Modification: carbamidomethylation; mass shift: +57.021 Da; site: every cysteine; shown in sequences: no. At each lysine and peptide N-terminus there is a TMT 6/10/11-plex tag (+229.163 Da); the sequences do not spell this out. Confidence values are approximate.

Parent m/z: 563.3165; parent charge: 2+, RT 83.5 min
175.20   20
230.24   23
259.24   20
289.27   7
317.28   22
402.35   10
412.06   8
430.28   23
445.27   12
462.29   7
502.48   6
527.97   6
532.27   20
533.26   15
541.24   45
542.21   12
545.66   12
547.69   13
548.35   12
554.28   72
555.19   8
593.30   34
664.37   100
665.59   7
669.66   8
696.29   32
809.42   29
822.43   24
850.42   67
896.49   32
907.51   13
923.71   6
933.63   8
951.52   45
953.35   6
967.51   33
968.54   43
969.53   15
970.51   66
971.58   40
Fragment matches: b4 664.37; parent-18^2+ 554.28; b5 850.42; b6 951.52; b3 593.30; y5 696.29; y6 809.42; a5 822.43; b2 430.28; b1 317.28; y1 175.20; y4 533.26; y3-17 445.27; a2 402.35; b6-18 933.63; a1 289.27; y3 462.29
What it could be: {"SIYAWTR": "firm"}
Modifications: only the fixed ones
Formula: C50[13C]4H81N12[15N]O13
Error: +0.3 ppm
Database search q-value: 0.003
Protein match: Isocitrate dehydrogenase [NADP] (PAPYR_1538, A0ABQ8USP9)
Location: 333-339
Neutral mass: 1124.618 Da
Order taken from the database: none

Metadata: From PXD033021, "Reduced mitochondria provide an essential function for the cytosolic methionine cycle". Taxonomy: Paratrimastix pyriformis. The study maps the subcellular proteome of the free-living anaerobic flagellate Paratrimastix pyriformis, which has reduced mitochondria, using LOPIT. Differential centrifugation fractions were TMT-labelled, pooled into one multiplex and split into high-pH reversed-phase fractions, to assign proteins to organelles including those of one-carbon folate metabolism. Sample conditions: material: cells; tmt channels: differential centrifugation subcellular fractions (LOPIT). Digestion enzyme: trypsin. Fragmentation was carried out by CID, with Orbitrap Fusion as the instrument. Low-resolution MS/MS; allow 0.5 m/z on fragment masses.